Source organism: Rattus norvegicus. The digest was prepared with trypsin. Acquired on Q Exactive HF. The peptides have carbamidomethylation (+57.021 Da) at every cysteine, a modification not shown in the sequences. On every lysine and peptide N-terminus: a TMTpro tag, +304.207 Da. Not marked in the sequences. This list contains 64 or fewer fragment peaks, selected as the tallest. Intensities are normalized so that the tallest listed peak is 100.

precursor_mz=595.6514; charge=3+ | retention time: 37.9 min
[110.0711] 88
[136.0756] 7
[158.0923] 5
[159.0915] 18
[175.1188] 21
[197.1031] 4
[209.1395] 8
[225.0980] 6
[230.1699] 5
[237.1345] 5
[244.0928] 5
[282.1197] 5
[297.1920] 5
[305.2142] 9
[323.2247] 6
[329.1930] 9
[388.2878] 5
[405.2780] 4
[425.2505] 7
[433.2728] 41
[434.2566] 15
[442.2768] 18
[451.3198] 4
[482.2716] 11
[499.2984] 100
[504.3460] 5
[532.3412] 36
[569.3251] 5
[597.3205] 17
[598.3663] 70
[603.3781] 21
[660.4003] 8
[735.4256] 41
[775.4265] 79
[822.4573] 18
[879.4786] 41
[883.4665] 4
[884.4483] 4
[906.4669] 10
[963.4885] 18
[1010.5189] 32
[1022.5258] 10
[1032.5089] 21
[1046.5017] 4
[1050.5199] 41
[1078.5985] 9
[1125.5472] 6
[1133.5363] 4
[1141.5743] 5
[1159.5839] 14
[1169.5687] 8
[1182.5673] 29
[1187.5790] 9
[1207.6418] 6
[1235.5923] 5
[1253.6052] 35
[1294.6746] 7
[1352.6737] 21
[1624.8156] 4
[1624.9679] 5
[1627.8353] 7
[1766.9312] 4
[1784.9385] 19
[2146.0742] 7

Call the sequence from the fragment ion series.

Since the precursor at m/z 595.6514 has charge 3+, its neutral mass is 1783.932 Da.

y ladder as read from the C-terminus, with water plus a proton (19.018) as the base:
y1 175.1188: +156.1010 = R
y ion 442.2768: +267.1580 = a stretch that the mass alone does not identify
y ion 499.2984: +57.0216 = G
y ion 598.3663: +99.0679 = V
y ion 735.4256: +137.0593 = H
y ion 822.4573: +87.0317 = S
y ion 879.4786: +57.0213 = G
y ion 1010.5189: +131.0403 = M
y ion 1125.5472: +115.0283 = D
y ion 1182.5673: +57.0201 = G
y ion 1253.6052: +71.0379 = A
y ion 1352.6737: +99.0685 = V
Taking the last y ion from MH+ leaves 432.27 = Q with the terminal +304.21

b ions, from the N-terminus, starting at a proton (1.007):
b1 433.2728: +432.2655 = Q with the terminal +304.21
b2 532.3412: +99.0684 = V
b3 603.3781: +71.0369 = A
b4 660.4003: +57.0222 = G
b5 775.4265: +115.0262 = D
b6 906.4669: +131.0404 = M
b7 963.4885: +57.0216 = G
b8 1050.5199: +87.0314 = S
b9 1187.5790: +137.0591 = H

Result: QVAGDMGSHVG[267.1580]R, incomplete where a mass is shown.

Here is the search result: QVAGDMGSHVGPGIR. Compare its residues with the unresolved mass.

PGI accounts for the 267.1580 gap (calc. 267.158).
Whole peptide: calculated 1783.932 Da, measured 1783.932.

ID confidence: 0.99
Ion assignments:
110.07: Imm-H
158.09: y1-NH3+
175.12: y1+
197.10: int SH-CO
209.14: int HV-CO
225.10: int SH
237.13: int HV
244.09: int AGD
282.12: int GSH
305.21: intact tag
405.28: a1+
425.25: y4-NH3+
433.27: b1+
442.28: y4+
482.27: y5-NH3+
499.30: y5+
504.35: a2+
532.34: b2+
598.37: y6+
603.38: b3+
660.40: b4+
735.43: y7+
775.43: b5+
822.46: y8+
879.48: y9+
906.47: b6+
963.49: b7+
1010.52: y10+
1022.53: a8+
1032.51: b8-H2O+
1050.52: b8+
1125.55: y11+
1159.58: a9+
1169.57: b9-H2O+
1182.57: y12+
1187.58: b9+
1235.59: y13-H2O+
1253.61: y13+
1352.67: y14+
1784.94: parent+